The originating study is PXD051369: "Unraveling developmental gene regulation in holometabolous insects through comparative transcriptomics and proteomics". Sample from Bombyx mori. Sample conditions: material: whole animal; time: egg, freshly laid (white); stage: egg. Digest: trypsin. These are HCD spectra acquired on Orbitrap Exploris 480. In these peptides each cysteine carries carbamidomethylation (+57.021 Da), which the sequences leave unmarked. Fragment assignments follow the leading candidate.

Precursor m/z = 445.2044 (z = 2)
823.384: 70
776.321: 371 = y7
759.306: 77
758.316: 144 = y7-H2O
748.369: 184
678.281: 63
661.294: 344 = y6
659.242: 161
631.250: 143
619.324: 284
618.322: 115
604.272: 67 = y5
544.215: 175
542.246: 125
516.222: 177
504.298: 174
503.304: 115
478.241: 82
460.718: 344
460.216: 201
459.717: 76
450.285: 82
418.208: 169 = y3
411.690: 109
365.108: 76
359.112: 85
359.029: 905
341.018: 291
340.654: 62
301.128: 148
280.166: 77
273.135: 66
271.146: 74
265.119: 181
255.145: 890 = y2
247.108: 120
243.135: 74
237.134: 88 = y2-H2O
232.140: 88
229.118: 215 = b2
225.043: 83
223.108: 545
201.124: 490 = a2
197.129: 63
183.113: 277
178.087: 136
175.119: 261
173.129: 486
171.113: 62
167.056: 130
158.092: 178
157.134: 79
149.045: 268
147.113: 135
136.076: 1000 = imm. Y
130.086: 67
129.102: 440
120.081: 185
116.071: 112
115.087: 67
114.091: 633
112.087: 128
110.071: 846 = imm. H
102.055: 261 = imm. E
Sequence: LDGGEYHV (very strong)
Modifications: none
Formula: C39H56N10O14
Calculated mass: 888.3977 Da
Precursor mass error: -3.9 ppm
Intensity explained: 34%
Bonds covered: 5 of 7
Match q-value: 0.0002
Order taken from the database: G4-E5, H7-V8